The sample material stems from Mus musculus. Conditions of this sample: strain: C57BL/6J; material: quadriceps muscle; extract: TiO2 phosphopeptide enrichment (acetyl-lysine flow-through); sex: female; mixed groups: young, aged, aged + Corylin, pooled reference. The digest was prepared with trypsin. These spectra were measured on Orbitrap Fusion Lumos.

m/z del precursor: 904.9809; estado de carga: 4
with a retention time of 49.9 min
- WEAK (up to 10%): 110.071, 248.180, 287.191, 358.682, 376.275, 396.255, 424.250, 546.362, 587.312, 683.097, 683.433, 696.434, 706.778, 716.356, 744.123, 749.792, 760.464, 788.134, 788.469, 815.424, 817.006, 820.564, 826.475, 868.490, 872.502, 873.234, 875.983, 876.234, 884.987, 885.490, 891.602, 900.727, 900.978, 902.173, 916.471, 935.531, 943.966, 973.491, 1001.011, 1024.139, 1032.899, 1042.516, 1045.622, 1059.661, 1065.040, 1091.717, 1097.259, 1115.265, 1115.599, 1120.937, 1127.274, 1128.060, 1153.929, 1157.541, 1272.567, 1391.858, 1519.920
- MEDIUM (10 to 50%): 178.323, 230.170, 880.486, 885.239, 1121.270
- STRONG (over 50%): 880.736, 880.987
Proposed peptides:
- [TMT6plex]-GHYEVTGS[Phospho]DDEAGK[TMT6plex]LQGSGVSLASK[TMT6plex]K[TMT6plex] (0.99)
Chemical formula: C142[13C]16H259N36[15N]4O53P; Precursor error: -0.3 ppm; Intensity explained: 77%; Bonds covered: 19 of 25; Taxon: Mus musculus; Measured neutral mass: 3615.894 Da; Residues the ladder does not order: G13-K14, G17-V20, S21-L22, S24-K25
Fragment ions:
y1+ 376.275
y3+ 820.564
y4+ 891.602
y6+ 1091.717
y6++ 546.362
y10+ 1391.858
y10++ 696.434
y11+ 1519.920
y11++ 760.464
y12++ 817.006
y14++ 1024.139
y14+++ 683.097
y15++ 1059.661
y15+++ 706.778
y16+++ 749.792
y17+++ 788.134
y18+++ 826.475
b1+ 287.191
b2+ 424.250
b3+ 587.312
b4+ 716.356
b4++ 358.682
b5+ 815.424
b6+ 916.471
b7+ 973.491
b8-H3PO4+ 1042.516
b9-H3PO4+ 1157.541
b10-H3PO4+ 1272.567
b14-H3PO4++ 943.966
a2+ 396.255
precursor-H3PO4++++ 880.486
precursor-NH3++++ 900.727
imm H 110.071
cleaved tag 230.170
y14+++ isotope 683.433
y17+++ isotope 788.469
precursor-H3PO4++++ isotope 880.736
precursor-H3PO4++++ 2nd isotope 880.987
precursor-NH3++++ isotope 900.978